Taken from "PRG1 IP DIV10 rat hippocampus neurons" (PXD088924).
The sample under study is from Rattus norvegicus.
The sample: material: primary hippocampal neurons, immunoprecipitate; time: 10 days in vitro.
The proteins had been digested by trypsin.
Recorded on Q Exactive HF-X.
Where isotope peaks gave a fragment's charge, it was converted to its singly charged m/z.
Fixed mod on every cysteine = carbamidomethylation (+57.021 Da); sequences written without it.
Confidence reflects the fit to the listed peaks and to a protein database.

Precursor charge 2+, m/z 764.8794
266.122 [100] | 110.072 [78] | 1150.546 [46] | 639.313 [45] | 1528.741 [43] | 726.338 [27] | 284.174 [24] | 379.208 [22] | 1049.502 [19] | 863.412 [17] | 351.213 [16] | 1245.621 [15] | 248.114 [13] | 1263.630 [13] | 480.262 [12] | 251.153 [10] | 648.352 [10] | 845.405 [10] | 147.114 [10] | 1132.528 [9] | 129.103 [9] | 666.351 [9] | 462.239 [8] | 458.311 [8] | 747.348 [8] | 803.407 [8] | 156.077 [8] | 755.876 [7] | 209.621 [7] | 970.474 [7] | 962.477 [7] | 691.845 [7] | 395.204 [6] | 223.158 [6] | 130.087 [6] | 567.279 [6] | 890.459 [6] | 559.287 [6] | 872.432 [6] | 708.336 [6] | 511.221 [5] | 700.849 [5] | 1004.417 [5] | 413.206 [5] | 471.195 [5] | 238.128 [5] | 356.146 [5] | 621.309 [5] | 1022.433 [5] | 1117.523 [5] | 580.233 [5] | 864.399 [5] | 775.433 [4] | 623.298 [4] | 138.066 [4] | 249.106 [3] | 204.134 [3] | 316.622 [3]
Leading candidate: AGHLTSVHSPEEHK (99%)
Mods: none | Elemental formula: C65H101N21O22 | Precursor mass error: +0.8 ppm | Precursor neutral mass: 1527.744 Da
Assignments: 110.072 -> imm H; 129.103 -> y1-H2O; 130.087 -> y1-NH3; 147.114 -> y1; 238.128 -> a3; 248.114 -> b3-H2O; 266.122 -> b3; 284.174 -> y2; 351.213 -> a4; 356.146 -> internal-PEE; 379.208 -> b4; 395.204 -> y3-H2O; 413.206 -> y3; 462.239 -> b5-H2O; 480.262 -> b5; 567.279 -> b6; 621.309 -> y5-H2O; 623.298 -> b12^2; 639.313 -> y5; 648.352 -> b7-H2O; 666.351 -> b7; 691.845 -> y12-H2O^2; 700.849 -> y12^2; 708.336 -> y6-H2O; 726.338 -> y6; 755.876 -> precursor-H2O^2; 803.407 -> b8; 845.405 -> y7-H2O; 863.412 -> y7; 872.432 -> b9-H2O; 890.459 -> b9; 962.477 -> y8; 1049.502 -> y9; 1132.528 -> y10-H2O; 1150.546 -> y10; 1245.621 -> y11-H2O; 1263.630 -> y11; 1528.741 -> precursor